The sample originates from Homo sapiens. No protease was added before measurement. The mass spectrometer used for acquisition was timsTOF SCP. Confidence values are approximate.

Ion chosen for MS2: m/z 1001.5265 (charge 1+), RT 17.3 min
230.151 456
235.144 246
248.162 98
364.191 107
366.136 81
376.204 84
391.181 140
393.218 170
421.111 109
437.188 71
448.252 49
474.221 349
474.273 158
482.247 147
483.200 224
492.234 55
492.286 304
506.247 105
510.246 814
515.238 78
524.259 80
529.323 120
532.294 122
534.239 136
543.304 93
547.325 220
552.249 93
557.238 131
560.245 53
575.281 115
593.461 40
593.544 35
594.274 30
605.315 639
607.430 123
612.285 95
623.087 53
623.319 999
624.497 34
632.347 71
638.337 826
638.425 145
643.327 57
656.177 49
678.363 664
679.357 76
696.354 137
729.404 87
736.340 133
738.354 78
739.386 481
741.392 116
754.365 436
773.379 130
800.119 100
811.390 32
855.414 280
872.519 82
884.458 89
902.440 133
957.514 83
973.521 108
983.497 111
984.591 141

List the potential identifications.
VYTKMMTK [99%]

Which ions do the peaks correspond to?
y2-H2O = 230.151; a2 = 235.144; y2 = 248.162; b3 = 364.191; internal-KMM = 391.181; internal-YTK = 393.218; b4-H2O = 474.273; y4-H2O = 492.234; b4 = 492.286; y4 = 510.246; internal-YTKM = 524.259; b5-H2O = 605.315; b5 = 623.319; y5 = 638.337; b6-H2O = 736.340; y6 = 739.386; b6 = 754.365; b7 = 855.414; y7-H2O = 884.458; y7 = 902.440; parent-H2O = 983.497

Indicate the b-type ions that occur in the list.
b3, b4, b5, b6 and b7.

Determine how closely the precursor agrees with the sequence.
That is an error of +10.6 ppm, since the calculated m/z is 1001.5158.